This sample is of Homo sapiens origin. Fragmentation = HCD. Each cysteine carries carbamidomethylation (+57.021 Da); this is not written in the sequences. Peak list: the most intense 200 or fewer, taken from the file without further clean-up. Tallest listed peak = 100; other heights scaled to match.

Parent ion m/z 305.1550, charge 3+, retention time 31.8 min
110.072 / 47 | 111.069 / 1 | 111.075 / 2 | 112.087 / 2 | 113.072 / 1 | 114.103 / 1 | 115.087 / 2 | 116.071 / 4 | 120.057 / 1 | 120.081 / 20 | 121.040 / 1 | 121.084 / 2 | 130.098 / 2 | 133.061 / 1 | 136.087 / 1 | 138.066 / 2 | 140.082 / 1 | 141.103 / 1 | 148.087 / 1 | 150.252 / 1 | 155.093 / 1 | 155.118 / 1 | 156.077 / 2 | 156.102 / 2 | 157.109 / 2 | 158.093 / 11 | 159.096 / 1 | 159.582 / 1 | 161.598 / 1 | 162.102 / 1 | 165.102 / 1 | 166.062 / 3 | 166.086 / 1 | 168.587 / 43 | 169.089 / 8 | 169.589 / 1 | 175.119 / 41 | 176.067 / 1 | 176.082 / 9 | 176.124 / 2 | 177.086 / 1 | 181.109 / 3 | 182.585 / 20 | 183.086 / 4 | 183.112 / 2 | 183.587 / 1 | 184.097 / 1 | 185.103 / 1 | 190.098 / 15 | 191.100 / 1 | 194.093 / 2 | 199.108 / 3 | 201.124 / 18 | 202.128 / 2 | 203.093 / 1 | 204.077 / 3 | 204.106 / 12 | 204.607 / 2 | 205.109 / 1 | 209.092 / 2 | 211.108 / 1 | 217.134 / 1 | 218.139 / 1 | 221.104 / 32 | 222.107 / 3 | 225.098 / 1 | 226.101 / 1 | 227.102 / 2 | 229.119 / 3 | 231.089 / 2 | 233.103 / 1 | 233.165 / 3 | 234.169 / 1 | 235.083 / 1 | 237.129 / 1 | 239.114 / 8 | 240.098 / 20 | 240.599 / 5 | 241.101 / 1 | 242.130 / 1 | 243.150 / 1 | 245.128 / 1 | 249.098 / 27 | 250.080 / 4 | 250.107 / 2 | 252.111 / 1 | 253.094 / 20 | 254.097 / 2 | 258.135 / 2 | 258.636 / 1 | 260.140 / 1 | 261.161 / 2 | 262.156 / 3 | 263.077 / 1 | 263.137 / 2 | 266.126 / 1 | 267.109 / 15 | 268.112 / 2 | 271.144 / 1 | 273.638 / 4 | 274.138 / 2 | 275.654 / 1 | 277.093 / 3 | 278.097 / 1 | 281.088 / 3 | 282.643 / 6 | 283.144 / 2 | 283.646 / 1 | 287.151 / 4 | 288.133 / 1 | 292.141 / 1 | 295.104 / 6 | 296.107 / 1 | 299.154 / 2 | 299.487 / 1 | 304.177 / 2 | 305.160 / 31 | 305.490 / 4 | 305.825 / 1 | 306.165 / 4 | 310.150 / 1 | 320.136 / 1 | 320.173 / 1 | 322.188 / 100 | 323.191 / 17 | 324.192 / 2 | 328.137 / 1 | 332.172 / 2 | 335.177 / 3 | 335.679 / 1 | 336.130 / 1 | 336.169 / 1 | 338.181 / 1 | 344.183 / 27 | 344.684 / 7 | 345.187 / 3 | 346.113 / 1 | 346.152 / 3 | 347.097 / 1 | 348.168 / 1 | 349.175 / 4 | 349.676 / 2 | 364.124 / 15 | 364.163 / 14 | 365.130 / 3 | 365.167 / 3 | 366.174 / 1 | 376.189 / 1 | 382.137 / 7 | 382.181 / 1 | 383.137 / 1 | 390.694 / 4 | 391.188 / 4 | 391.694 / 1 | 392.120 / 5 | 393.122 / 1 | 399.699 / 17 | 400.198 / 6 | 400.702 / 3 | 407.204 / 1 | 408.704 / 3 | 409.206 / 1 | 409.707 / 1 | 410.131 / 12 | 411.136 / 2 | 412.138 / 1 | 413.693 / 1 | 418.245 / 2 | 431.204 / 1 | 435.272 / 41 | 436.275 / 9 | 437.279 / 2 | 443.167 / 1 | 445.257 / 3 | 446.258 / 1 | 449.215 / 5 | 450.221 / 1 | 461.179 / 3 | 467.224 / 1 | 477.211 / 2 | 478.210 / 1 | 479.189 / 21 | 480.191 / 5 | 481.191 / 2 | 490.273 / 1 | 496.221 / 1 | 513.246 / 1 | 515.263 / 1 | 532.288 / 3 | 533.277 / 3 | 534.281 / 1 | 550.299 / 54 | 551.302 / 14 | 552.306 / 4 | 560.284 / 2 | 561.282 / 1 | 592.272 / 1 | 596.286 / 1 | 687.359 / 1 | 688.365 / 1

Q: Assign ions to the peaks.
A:
imm(H)	110.072
imm(H) M+1	111.075
imm(R-NH3)	112.087
imm(F)	120.081
imm(F) M+1	121.084
y1-H2O	157.109
y1-NH3	158.093
y1-NH3 M+1	159.096
y2++	161.598
y1	175.119
y1 M+1	176.124
b3++	182.585
b3++ M+1	183.086
b3++ M+2	183.587
a2	199.108
internal DI-CO	201.124
internal DI-CO M+1	202.128
b2-H2O	209.092
y3++	218.139
internal HD-CO	225.098
b2	227.102
internal DI	229.119
internal IF-CO	233.165
internal IF-CO M+1	234.169
internal EH-CO	239.114
b4++	240.098
b4++ M+1	240.599
b4++ M+2	241.101
internal EH-H2O	249.098
internal HD	253.094
internal HD M+1	254.097
internal IF	261.161
internal EH	267.109
internal EH M+1	268.112
y4++	275.654
precursor-H2O+++	299.154
precursor-H2O+++ M+1	299.487
y2-H2O	304.177
y2	322.188
y2 M+1	323.191
y2 M+2	324.192
y5-H2O++	335.177
y5-H2O++ M+1	335.679
a3	336.169
y5++	344.183
y5++ M+1	344.684
y5++ M+2	345.187
b3-H2O	346.152
internal EHD-H2O	364.124
b3	364.163
internal EHD-H2O M+1	365.130
b3 M+1	365.167
internal DIF	376.189
internal EHD	382.137
internal EHD M+1	383.137
y6-H2O++	399.699
y6-H2O++ M+1	400.198
y6-H2O++ M+2	400.702
y6++	408.704
y6++ M+1	409.206
y3-NH3	418.245
y3	435.272
y3 M+1	436.275
y3 M+2	437.279
b4-H2O	461.179
b4	479.189
b4 M+1	480.191
b4 M+2	481.191
internal HDIF	513.246
y4-H2O	532.288
y4-NH3	533.277
y4-NH3 M+1	534.281
y4	550.299
y4 M+1	551.302
y4 M+2	552.306
b5	592.272
y5	687.359
y5 M+1	688.365

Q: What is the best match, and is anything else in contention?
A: PEHDIFR
Confidence: 99%

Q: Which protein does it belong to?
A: Long-chain specific acyl-CoA dehydrogenase, mitochondrial (ACADL, P28330), residues 55 to 61.